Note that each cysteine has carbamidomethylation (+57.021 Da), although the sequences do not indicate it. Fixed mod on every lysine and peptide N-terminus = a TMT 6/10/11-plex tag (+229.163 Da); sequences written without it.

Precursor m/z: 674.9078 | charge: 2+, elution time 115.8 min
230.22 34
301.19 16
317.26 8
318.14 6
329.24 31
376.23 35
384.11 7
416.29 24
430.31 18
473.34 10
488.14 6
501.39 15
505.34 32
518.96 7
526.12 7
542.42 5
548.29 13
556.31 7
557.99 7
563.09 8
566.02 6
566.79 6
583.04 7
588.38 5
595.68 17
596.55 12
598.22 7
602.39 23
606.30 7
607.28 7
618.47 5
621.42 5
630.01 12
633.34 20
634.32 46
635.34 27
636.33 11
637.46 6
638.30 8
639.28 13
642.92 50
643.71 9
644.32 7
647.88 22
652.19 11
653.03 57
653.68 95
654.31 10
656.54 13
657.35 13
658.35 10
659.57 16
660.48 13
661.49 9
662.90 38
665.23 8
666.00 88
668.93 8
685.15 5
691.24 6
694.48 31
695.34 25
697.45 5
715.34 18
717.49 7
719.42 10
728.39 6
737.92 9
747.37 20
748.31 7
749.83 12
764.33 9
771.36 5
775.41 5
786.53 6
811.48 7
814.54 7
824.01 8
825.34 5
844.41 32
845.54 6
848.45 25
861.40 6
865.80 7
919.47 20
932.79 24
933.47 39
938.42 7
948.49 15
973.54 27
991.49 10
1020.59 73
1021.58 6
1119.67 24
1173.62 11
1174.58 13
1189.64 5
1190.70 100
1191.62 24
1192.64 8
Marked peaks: 376.23 is y1 +K, 505.34 is y2 +E, 634.32 is y3 +E, 747.37 is y4 +L, 848.45 is y5 +T, 919.47 is y6 +A, 1020.59 is y7 +T, 329.24 is b1 +V, 430.31 is b2 +T, 501.39 is b3 +A, 602.39 is b4 +T, 715.34 is b5 +L, 844.41 is b6 +E, 973.54 is b7 +E, 697.45 is b5-H2O, 301.19 is a1, 473.34 is a3, 666.00 is precursor-H2O++, 748.31 is y4 isotope, 845.54 is b6 isotope, 1021.58 is y7 isotope
Sequences that fit:
* VTATLEEK - 99%
Formula: C54[13C]8H107N11[15N]2O19 | Monoisotopic mass: 1347.8015 Da | Cleavages seen: 7 of 7 | Cleavage: one end was not made by the enzyme

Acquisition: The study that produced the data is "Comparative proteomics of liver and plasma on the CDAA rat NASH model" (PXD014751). Organism(s): Rattus norvegicus. The sample: strain: Han Wistar (RjHan:WI); time: 12 weeks on diet; diet: CDAA and CSAA animals mixed in one TMT plex. Cleavage enzyme: trypsin. The instrument was Orbitrap Fusion Lumos, and the fragmentation method was CID. Fragment masses are of low resolution, good to about 0.5 m/z.